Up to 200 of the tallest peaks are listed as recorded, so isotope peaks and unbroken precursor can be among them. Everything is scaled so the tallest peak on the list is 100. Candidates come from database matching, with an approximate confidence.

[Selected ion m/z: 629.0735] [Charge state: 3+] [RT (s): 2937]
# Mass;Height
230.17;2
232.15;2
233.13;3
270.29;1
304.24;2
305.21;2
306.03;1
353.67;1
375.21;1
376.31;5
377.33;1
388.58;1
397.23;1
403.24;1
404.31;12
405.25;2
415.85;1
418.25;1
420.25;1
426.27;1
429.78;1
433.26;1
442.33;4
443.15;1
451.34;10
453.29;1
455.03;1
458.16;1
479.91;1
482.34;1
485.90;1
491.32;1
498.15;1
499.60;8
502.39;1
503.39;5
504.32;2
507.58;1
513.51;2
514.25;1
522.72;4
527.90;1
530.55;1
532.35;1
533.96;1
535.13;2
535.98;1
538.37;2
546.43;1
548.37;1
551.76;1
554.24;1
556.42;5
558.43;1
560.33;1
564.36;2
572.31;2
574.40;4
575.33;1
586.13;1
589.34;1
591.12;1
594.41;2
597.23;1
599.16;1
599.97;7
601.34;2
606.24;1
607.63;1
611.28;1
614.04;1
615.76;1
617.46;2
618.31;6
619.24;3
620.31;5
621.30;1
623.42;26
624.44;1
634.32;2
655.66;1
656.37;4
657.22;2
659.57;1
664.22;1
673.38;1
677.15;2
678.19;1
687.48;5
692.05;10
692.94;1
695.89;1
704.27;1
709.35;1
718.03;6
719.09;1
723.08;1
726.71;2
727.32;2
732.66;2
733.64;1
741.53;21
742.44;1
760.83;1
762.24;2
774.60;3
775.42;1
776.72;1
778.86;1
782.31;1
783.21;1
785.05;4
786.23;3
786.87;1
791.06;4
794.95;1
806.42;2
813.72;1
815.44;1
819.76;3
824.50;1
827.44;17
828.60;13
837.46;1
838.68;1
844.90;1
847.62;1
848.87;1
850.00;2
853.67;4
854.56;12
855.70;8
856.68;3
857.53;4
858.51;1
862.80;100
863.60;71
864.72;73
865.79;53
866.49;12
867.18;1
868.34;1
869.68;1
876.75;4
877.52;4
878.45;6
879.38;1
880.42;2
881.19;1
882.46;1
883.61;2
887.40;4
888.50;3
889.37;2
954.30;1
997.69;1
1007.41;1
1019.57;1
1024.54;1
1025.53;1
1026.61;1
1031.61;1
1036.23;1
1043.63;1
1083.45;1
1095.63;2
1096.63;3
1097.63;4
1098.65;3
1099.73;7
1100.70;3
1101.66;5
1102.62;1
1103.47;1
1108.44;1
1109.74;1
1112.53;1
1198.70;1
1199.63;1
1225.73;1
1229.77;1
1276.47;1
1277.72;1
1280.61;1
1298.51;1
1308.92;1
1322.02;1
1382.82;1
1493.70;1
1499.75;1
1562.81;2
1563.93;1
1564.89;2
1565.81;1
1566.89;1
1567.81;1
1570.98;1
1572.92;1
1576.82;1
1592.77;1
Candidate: (+304.21)-VVALSNNK(+304.21)K(+304.21) (confidence 0.99)
Chemical formula: C66[13C]21H152N16[15N]6O22 | Error: +0.5 ppm | Intensity explained: 20% | Cleavages seen: 8 of 8 | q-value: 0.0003 | Protein match: Erbin (ERBIN, Q96RT1) | Position in protein: 626-634 | Observed mass: 1884.199 Da | Residues the ladder does not order: none
Assignments:
ion	m/z
y1	451.34
y2	883.61
y2 2+	442.33
y3 2+	499.60
y5 2+	599.97
y6 2+	656.37
y7 2+	692.05
y8 2+	741.53
b1	404.31
b2	503.39
b3	574.40
b4	687.48
b5	774.60
b8 2+	718.03
y2-NH3	866.49
a1	376.31
precursor-H2O 3+	623.42
b1 M+1	405.25
b2 M+1	504.32
b3 M+1	575.33
b5 M+1	775.42

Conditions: The specimen is from Homo sapiens. Sample details: strain: neuroblastoma cell line expressing inducible ALK-BirA*; material: cells; extract: streptavidin pull-down of biotinylated proteins. For digestion, trypsin was used. Fragmentation was carried out by CID, with Orbitrap Fusion Lumos as the instrument. Fragments were measured at unit resolution, so match them within 0.5 m/z.